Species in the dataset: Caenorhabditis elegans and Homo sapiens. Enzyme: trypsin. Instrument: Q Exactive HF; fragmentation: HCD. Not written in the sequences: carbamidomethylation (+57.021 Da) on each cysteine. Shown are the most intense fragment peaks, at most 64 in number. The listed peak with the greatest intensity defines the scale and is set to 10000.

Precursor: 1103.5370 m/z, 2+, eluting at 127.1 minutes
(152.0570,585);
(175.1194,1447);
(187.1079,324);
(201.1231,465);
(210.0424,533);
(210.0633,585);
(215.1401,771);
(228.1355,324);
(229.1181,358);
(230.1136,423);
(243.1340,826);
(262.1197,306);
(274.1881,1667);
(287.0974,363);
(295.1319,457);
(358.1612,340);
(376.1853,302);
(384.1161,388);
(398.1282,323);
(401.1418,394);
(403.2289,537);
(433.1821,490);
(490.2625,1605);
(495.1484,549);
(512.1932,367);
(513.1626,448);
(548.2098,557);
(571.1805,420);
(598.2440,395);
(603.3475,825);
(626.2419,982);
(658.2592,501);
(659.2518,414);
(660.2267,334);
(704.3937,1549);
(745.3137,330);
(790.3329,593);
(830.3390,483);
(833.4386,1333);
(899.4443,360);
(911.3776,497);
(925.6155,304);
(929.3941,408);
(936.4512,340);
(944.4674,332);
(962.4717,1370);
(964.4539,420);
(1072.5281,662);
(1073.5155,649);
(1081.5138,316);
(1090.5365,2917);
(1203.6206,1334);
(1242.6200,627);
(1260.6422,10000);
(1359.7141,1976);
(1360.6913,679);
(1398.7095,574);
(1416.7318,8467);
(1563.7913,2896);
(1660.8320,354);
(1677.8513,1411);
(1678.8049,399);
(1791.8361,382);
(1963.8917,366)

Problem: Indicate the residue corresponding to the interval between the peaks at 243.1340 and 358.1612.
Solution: Observed 115.0272, residue mass 115.0269, matched to aspartate (D).

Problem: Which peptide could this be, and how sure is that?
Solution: IEDGNNFGVGIQEETLSEVR, probability 0.99

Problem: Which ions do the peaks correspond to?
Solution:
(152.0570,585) n/a;
(175.1194,1447) y1;
(187.1079,324) n/a;
(201.1231,465) int(LS);
(210.0424,533) n/a;
(210.0633,585) n/a;
(215.1401,771) a2;
(228.1355,324) n/a;
(229.1181,358) int(EV);
(230.1136,423) n/a;
(243.1340,826) b2;
(262.1197,306) int(NF);
(274.1881,1667) y2;
(287.0974,363) int(DGN);
(295.1319,457) n/a;
(358.1612,340) b3;
(376.1853,302) n/a;
(384.1161,388) n/a;
(398.1282,323) n/a;
(401.1418,394) int(DGNN);
(403.2289,537) y3;
(433.1821,490) int(GNNF);
(490.2625,1605) y4;
(495.1484,549) n/a;
(512.1932,367) b5-NH3;
(513.1626,448) n/a;
(548.2098,557) n/a;
(571.1805,420) n/a;
(598.2440,395) n/a;
(603.3475,825) y5;
(626.2419,982) b6-NH3;
(658.2592,501) n/a;
(659.2518,414) n/a;
(660.2267,334) n/a;
(704.3937,1549) y6;
(745.3137,330) n/a;
(790.3329,593) b7;
(830.3390,483) b8-NH3;
(833.4386,1333) y7;
(899.4443,360) n/a;
(911.3776,497) n/a;
(925.6155,304) n/a;
(929.3941,408) b9-NH3;
(936.4512,340) n/a;
(944.4674,332) y8-H2O;
(962.4717,1370) y8;
(964.4539,420) n/a;
(1072.5281,662) y9-H2O;
(1073.5155,649) y9-NH3;
(1081.5138,316) n/a;
(1090.5365,2917) y9;
(1203.6206,1334) y10;
(1242.6200,627) y11-H2O;
(1260.6422,10000) y11;
(1359.7141,1976) y12;
(1360.6913,679) n/a;
(1398.7095,574) y13-H2O;
(1416.7318,8467) y13;
(1563.7913,2896) y14;
(1660.8320,354) y15-NH3;
(1677.8513,1411) y15;
(1678.8049,399) n/a;
(1791.8361,382) n/a;
(1963.8917,366) n/a

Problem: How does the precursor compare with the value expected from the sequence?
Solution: By calculation the m/z is 1103.5348, which means an error of +2.0 ppm.

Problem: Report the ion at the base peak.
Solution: Ion y11 is the peak at m/z 1260.6422: the last 11 residues (GIQEETLSEVR), charge 1+.

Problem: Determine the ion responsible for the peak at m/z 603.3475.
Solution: The peak at m/z 603.3475 is the ion y5, which here means the last 5 residues (LSEVR), charge 1+.